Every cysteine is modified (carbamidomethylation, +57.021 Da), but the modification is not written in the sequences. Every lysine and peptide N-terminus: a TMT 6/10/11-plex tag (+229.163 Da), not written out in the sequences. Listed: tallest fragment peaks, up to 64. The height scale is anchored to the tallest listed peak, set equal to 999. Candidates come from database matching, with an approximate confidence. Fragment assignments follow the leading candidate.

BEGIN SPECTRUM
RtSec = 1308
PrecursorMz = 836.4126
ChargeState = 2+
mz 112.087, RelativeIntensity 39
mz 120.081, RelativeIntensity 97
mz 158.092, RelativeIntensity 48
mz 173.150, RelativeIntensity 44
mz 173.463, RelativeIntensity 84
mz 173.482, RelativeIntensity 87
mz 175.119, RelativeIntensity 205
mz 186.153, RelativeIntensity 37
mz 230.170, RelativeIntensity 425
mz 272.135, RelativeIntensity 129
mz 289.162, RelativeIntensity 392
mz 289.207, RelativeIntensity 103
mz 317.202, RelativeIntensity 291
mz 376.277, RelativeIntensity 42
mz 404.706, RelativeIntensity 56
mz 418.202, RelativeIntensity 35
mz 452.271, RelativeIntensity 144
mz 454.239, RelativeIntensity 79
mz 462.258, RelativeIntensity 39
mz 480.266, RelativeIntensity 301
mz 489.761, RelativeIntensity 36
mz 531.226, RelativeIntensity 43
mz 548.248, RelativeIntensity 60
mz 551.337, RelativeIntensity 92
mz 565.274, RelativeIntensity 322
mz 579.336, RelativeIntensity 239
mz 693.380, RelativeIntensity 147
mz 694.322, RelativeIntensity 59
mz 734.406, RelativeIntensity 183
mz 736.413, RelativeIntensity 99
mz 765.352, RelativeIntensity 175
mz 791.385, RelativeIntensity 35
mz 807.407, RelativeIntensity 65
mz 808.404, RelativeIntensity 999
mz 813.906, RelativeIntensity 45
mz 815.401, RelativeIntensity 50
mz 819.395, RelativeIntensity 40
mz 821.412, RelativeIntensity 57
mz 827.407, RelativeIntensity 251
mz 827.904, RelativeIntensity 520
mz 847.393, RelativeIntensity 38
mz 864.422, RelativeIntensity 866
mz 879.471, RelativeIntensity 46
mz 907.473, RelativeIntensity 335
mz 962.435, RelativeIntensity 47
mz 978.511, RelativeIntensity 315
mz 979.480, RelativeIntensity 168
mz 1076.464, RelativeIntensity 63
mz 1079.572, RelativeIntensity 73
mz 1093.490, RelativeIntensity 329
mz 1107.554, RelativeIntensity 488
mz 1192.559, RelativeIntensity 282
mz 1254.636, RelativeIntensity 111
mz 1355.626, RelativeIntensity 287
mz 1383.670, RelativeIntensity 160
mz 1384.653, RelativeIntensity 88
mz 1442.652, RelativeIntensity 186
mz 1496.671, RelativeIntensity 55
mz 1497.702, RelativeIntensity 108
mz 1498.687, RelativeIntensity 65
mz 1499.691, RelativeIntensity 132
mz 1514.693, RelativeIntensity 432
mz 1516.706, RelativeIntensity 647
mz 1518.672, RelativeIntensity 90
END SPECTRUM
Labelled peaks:
y1 +R: 175.119
y2 +N: 289.162
y3 +E: 418.202
y4 +F: 565.274
y5 +E: 694.322
y6 +A: 765.352
y7 +V: 864.422
y9 +ND: 1093.490
y10 +V: 1192.559
y11 +Y: 1355.626
b1 +S: 317.202
b2 +Y: 480.266
b3 +V: 579.336
b4 +N: 693.380
b5 +D: 808.404
b6 +V: 907.473
b7 +A: 978.511
b8 +E: 1107.554
b10 +FE: 1383.670
b11 +N: 1497.702
y1-NH3: 158.092
y2-NH3: 272.135
y4-NH3: 548.248
y7-NH3: 847.393
y9-NH3: 1076.464
b2-H2O: 462.258
b5-NH3: 791.385
a1: 289.207
a2: 452.271
a3: 551.337
precursor-H2O^2: 827.407
precursor-NH3^2: 827.904
imm. R-NH3: 112.087
imm. F: 120.081
intact tag: 230.170
Sequences that fit:
  SYVNDVAEFENR (confidence 0.99)
Modified residues: only the fixed ones
Chemical formula: C70[13C]4H111N18[15N]O25
Calculated monoisotopic mass: 1670.8103 Da
Share of listed intensity explained: 73%
Cleavages seen: 11 of 11
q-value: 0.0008
Order not shown by the fragments: none

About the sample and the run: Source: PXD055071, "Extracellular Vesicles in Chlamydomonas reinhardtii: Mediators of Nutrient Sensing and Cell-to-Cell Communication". Sample source (organism): Chlamydomonas reinhardtii. The sample: material: extracellular vesicles from culture medium. Protease for the digest: trypsin. Data were collected with HCD fragmentation on Orbitrap Fusion.